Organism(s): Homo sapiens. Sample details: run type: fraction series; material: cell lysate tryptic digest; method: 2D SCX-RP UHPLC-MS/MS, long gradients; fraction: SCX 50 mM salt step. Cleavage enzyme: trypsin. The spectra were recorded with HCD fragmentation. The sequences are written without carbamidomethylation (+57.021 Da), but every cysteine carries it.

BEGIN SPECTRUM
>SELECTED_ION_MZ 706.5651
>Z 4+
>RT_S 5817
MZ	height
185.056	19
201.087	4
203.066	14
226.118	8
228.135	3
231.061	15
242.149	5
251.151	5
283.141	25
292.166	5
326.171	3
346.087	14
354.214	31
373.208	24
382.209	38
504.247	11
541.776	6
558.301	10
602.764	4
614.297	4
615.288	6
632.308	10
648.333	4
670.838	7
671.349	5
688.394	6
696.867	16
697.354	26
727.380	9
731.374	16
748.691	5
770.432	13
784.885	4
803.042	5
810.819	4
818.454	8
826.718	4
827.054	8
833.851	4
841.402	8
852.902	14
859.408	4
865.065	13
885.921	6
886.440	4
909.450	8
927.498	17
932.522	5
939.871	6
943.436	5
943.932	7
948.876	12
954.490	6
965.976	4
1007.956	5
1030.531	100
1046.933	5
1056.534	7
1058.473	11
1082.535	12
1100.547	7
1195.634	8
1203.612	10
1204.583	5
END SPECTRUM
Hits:
1) DDDAYKTEDSDDIHFEPVVQMPEK (prob. 99%)
Modified residues: none
Elemental formula: C121H179N29O47S
Theoretical neutral mass: 2822.2229 Da
Backbone bonds with an ion: 18 of 23
Neutral mass: 2822.231 Da
Marked peaks: 373.208 -> y3 +PEK, 504.247 -> y4 +M, 632.308 -> y5 +Q, 731.374 -> y6 +V, 927.498 -> y8 +PV, 1056.534 -> y9 +E, 1203.612 -> y10 +F, 670.838 -> y11 2+ +H, 727.380 -> y12 2+ +I, 784.885 -> y13 2+ +D, 885.921 -> y15 2+ +SD, 943.436 -> y16 2+ +D, 1007.956 -> y17 2+ +E, 1058.473 -> y18 2+ +T, 748.691 -> y19 3+ +K, 803.042 -> y20 3+ +Y, 826.718 -> y21 3+ +A, 865.065 -> y22 3+ +D, 231.061 -> b2 +DD, 346.087 -> b3 +D, 810.819 -> b14 2+, 948.876 -> b16 2+ +FE, 1046.933 -> b18 2+ +PV, 614.297 -> y5-H2O, 615.288 -> y5-NH3, 939.871 -> b16-H2O 2+, 203.066 -> a2, 326.171 -> internal-EPV, 827.054 -> y21 3+ iso1, 943.932 -> y16 2+ iso1